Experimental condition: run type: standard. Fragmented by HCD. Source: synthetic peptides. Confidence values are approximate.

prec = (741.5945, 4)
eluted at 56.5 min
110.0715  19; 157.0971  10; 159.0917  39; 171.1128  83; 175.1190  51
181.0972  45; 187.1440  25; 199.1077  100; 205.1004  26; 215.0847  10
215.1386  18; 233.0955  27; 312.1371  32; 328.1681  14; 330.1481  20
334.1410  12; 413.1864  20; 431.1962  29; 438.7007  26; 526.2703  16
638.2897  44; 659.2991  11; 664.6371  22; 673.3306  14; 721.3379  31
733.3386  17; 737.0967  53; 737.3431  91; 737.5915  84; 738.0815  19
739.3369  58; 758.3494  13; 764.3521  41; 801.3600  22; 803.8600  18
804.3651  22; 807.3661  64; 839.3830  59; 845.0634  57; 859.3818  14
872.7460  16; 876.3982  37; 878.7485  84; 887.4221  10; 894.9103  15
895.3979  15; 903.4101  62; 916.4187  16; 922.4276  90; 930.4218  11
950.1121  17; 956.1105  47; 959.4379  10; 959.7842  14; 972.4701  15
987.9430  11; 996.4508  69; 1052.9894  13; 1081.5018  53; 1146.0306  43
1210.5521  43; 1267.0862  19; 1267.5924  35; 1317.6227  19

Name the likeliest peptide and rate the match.
PTMTLEEGLWQAMREWQHTSNFDR
Estimated probability: 99%

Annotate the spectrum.
b2 (199.1077), precursor-NH3^4+ (737.3431), y22^3+ (922.4276), y21^3+ (878.7485), precursor-NH3^4+ M+1 (737.5915), a2 (171.1128), y15^2+ (996.4508), y19^3+ (807.3661), y14^2+ (903.4101), y13^2+ (839.3830), y6 (739.3369), y20^3+ (845.0634), precursor-H2O^4+ (737.0967), y17^2+ (1081.5018), y1 (175.1190), y23^3+ (956.1105), b2-H2O (181.0972), y5 (638.2897), y19^2+ (1210.5521), y18^2+ (1146.0306), y18^3+ (764.3521), imm W (159.0917), y7 (876.3982), y20^2+ M+1 (1267.5924), b3-H2O (312.1371), y17^3+ (721.3379), b4 (431.1962), internal TM (233.0955), y7^2+ (438.7007), internal TM-CO (205.1004), internal TL-CO (187.1440), y12^2+ M+1 (804.3651), y15^3+ (664.6371), b4-H2O (413.1864), b3 (330.1481), y20^2+ (1267.0862), imm H (110.0715), y21^2+ (1317.6227), y12^2+ (803.8600), internal TL (215.1386), b5-H2O (526.2703), b9 (972.4701), b8 (859.3818), b6 (673.3306), y16^2+ (1052.9894), internal TMT (334.1410), b23^3+ (930.4218), y15-NH3^2+ (987.9430), internal TM-H2O (215.0847), b15^2+ (887.4221)

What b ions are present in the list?
b2, b3, b4, b6, b8, b9, b15 and b23.

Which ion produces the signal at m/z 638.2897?
m/z 638.2897, ion y5, the last 5 residues (SNFDR), charge 1+.

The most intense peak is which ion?
m/z 199.1077 is identified as b2, representing the first 2 residues (PT), charge 1+.